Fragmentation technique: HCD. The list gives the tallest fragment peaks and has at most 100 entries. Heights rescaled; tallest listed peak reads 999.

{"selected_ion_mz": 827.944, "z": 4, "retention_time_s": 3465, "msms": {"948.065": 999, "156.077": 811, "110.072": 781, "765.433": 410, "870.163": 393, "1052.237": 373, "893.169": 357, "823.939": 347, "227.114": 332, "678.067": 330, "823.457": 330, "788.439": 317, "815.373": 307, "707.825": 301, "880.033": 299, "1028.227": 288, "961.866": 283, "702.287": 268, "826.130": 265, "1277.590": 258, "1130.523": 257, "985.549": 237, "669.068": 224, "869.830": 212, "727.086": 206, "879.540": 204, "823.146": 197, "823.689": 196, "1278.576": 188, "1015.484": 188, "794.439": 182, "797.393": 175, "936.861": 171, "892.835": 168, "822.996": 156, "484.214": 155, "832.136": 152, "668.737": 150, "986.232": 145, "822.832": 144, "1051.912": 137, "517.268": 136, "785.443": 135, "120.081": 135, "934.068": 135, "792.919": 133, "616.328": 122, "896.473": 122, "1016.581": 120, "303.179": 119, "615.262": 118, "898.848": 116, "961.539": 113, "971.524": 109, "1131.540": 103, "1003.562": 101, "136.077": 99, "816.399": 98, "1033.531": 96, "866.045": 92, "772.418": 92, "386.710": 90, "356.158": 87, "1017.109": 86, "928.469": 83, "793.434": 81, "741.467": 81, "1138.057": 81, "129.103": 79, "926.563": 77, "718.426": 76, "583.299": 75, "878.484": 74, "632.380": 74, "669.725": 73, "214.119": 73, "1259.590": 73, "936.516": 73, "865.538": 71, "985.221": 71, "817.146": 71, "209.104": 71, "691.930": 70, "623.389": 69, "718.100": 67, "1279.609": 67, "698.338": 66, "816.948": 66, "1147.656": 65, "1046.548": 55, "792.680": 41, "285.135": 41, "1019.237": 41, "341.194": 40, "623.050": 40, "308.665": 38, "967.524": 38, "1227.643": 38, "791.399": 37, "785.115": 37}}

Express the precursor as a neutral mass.
That works out to 3307.747 Da: (m/z − 1.00728) × 4.

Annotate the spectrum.
156.077: y1+ +H, 227.114: y2+ +A, 356.158: y3+ +E, 484.214: y5+ +GA, 615.262: y6+ +M, 702.287: y7+ +S, 815.373: y8+ +L, 928.469: y9+ +I, 1015.484: y10+ +S, 1130.523: y11+ +D, 1277.590: y12+ +F, 707.825: y13++ +H, 623.389: b10++, 691.930: b11++ +H, 741.467: b12++ +V, 822.996: b13++ +Y, 879.540: b14++ +I, 948.065: b15++ +H, 632.380: b15+++, 1016.581: b16++ +H, 678.067: b16+++, 727.086: b17+++ +F, 1147.656: b18++ +D, 765.433: b18+++, 794.439: b19+++ +S, 832.136: b20+++ +I, 869.830: b21+++ +L, 898.848: b22+++ +S, 961.539: b24+++ +MG, 985.221: b25+++ +A, 1028.227: b26+++ +E, 1051.912: b27+++ +A, 209.104: y2-H2O+, 1259.590: y12-H2O+, 823.457: p-H2O++++, 823.689: p-NH3++++, 285.135: int. HF, 110.072: immonium H, 120.081: immonium F, 136.077: immonium Y, 823.939: p-NH3++++ isotope, 870.163: b21+++ isotope, 961.866: b24+++ isotope, 985.549: b25+++ isotope

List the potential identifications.
ILTRLFRVFVHVYIHHFDSILSMGAEAH (prob. 0.99)

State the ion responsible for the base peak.
m/z 948.065: b15++, the first 15 residues (ILTRLFRVFVHVYIH), charge 2+.